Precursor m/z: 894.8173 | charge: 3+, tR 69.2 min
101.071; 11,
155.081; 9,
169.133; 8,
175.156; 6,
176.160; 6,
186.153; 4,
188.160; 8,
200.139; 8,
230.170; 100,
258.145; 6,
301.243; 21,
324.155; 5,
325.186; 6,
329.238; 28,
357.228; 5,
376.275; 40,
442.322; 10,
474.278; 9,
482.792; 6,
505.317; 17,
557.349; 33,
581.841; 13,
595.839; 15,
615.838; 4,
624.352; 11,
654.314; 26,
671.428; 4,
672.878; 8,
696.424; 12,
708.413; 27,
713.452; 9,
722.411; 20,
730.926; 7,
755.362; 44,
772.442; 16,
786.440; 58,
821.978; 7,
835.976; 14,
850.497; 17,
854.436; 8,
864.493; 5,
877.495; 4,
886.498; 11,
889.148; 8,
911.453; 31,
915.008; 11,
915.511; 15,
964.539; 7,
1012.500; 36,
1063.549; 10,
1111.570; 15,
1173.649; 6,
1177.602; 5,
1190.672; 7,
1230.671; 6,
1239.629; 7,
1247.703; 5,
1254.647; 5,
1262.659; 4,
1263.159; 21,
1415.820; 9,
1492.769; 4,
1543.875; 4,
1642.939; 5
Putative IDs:
1. [+229.1629]-VLDRPGPPEGPVQVTGVTC[+45.9877]EK[+229.1629]: 0.99
Mods: a TMT 6/10/11-plex tag on the N-terminus, methylthio (MMTS) blocking on C19 and a TMT 6/10/11-plex tag on K21 | Elemental formula: C111[13C]8H198N28[15N]2O35S2 | Precursor mass error: +0.5 ppm | Cleavages seen: 17 of 20 | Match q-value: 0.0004 | Precursor neutral mass: 2681.430 Da | Order taken from the database: P5-P7, P8-E9
What each peak is:
101.071; 11 (immonium Q),
155.081; 9 (int. PG),
169.133; 8 (n/a),
175.156; 6 (n/a),
176.160; 6 (n/a),
186.153; 4 (n/a),
188.160; 8 (n/a),
200.139; 8 (n/a),
230.170; 100 (whole tag),
258.145; 6 (int. VTG),
301.243; 21 (a1),
324.155; 5 (int. PPE),
325.186; 6 (int. PVQ),
329.238; 28 (b1),
357.228; 5 (b4^2+),
376.275; 40 (y1),
442.322; 10 (b2),
474.278; 9 (b7-17^2+),
482.792; 6 (b7^2+),
505.317; 17 (y2),
557.349; 33 (b3),
581.841; 13 (n/a),
595.839; 15 (b9^2+),
615.838; 4 (b10-17^2+),
624.352; 11 (b10^2+),
654.314; 26 (y3),
671.428; 4 (n/a),
672.878; 8 (b11^2+),
696.424; 12 (b4-17),
708.413; 27 (n/a),
713.452; 9 (b4),
722.411; 20 (b12^2+),
730.926; 7 (n/a),
755.362; 44 (y4),
772.442; 16 (n/a),
786.440; 58 (b13^2+),
821.978; 7 (n/a),
835.976; 14 (b14^2+),
850.497; 17 (b6-17),
854.436; 8 (y5),
864.493; 5 (n/a),
877.495; 4 (b15-18^2+),
886.498; 11 (b15^2+),
889.148; 8 (prec-17^3+),
911.453; 31 (y6),
915.008; 11 (b16^2+),
915.511; 15 (b16^2+ iso1),
964.539; 7 (b17^2+),
1012.500; 36 (y7),
1063.549; 10 (y18^2+),
1111.570; 15 (y8),
1173.649; 6 (b9-17),
1177.602; 5 (y20^2+),
1190.672; 7 (b9),
1230.671; 6 (b10-17),
1239.629; 7 (y9),
1247.703; 5 (b10),
1254.647; 5 (n/a),
1262.659; 4 (n/a),
1263.159; 21 (n/a),
1415.820; 9 (n/a),
1492.769; 4 (y12),
1543.875; 4 (n/a),
1642.939; 5 (n/a)

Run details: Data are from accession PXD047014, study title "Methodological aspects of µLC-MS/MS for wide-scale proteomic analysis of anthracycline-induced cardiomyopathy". The sample material stems from Oryctolagus cuniculus. Experimental condition: strain: New Zealand White; material: left ventricular myocardium; tmt channels: daunorubicin-treated and saline control, 3 animals each. Digestion was done with trypsin. Spectra were recorded on Q Exactive using HCD fragmentation.